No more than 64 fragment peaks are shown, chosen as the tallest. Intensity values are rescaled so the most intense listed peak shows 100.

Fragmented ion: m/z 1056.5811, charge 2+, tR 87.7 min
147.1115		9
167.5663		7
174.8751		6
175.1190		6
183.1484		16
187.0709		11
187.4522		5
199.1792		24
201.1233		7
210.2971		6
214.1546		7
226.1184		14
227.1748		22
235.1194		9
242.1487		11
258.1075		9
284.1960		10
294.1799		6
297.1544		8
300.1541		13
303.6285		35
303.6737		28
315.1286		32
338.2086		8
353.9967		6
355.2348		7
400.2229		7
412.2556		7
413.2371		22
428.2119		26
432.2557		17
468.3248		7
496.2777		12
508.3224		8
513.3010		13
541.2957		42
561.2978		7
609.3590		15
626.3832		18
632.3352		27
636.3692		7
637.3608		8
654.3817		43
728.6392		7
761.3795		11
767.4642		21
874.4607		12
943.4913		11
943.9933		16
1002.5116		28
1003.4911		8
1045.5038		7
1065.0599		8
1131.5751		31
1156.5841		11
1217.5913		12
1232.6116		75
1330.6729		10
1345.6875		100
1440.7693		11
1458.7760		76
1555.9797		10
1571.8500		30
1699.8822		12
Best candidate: LLGEQIILTEQLEAEREK
P(correct): 99%
Alternative assignments: -
Modifications: none; Precursor mass error: +0.1 ppm; Explained intensity: 72%; Bonds covered: 15 of 17; Source protein: Protein PET117 homolog, mitochondrial (PET117, Q6UWS5); Residues: 54-71; Species: Homo sapiens; Precursor neutral mass: 2111.148 Da
Peak annotations: 147.1115 y(1)+, 187.0709 int(GE), 199.1792 a(2)+, 214.1546 int(QI-CO), 227.1748 b(2)+, 242.1487 int(QI), 258.1075 int(EQ), 284.1960 b(3)+, 300.1541 int(LGE), 315.1286 int(GEQ), 355.2348 int(QII), 413.2371 b(4)+, 428.2119 int(LGEQ), 432.2557 y(3)+, 513.3010 a(5)+, 541.2957 b(5)+, 561.2978 y(4)+, 626.3832 a(6)+, 632.3352 y(5)+, 636.3692 b(6)-H2O+, 637.3608 b(6)-NH3+, 654.3817 b(6)+, 761.3795 y(6)+, 767.4642 b(7)+, 874.4607 y(7)+, 943.4913 y(16)++, 943.9933 y(16)++ M+1, 1002.5116 y(8)+, 1131.5751 y(9)+, 1232.6116 y(10)+, 1345.6875 y(11)+, 1440.7693 y(12)-H2O+, 1458.7760 y(12)+, 1571.8500 y(13)+

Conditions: The study's record names Caenorhabditis elegans and Homo sapiens. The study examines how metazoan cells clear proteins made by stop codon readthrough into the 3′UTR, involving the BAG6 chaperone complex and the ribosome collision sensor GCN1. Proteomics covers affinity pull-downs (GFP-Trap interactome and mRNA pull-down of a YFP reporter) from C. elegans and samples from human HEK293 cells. enzyme=trypsin. MS/MS on Q Exactive HF, fragmentation by HCD.